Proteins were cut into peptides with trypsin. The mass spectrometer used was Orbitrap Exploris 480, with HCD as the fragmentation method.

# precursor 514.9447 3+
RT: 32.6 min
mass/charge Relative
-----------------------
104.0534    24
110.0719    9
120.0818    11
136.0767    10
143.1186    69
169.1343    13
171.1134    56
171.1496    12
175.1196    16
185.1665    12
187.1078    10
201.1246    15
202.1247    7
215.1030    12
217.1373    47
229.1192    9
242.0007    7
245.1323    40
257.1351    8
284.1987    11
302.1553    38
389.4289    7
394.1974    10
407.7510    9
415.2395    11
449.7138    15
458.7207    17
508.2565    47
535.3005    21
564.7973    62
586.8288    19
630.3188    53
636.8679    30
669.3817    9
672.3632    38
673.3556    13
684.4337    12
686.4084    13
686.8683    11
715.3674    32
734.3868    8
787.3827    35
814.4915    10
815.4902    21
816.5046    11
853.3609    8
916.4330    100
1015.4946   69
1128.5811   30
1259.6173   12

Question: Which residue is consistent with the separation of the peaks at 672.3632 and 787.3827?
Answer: The gap is 115.0195, which matches aspartate (D), residue mass 115.0269.

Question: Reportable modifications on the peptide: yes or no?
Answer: No, nothing to report.

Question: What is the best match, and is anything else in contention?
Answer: IGIMLVEDHNVFR
Certainty: confident, 99%

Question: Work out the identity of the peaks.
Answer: 175.1196: y1 | 535.3005: y4 | 672.3632: y5 | 787.3827: y6 | 394.1974: y6(2+) | 916.4330: y7 | 458.7207: y7(2+) | 1015.4946: y8 | 508.2565: y8(2+) | 1128.5811: y9 | 564.7973: y9(2+) | 1259.6173: y10 | 630.3188: y10(2+) | 686.8683: y11(2+) | 715.3674: y12(2+) | 171.1134: b2 | 284.1987: b3 | 415.2395: b4 | 449.7138: y7-18(2+) | 143.1186: a2 | 201.1246: internal VE-28 | 217.1373: internal IM-28 | 229.1192: internal VE | 245.1323: internal IM | 302.1553: internal GIM | 104.0534: imm M | 110.0719: imm H | 120.0818: imm F

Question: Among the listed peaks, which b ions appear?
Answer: b2, b3 and b4.

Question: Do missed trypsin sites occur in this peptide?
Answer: It has none.

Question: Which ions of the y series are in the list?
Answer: y1, y4, y5, y6, y7, y8, y9, y10, y11 and y12.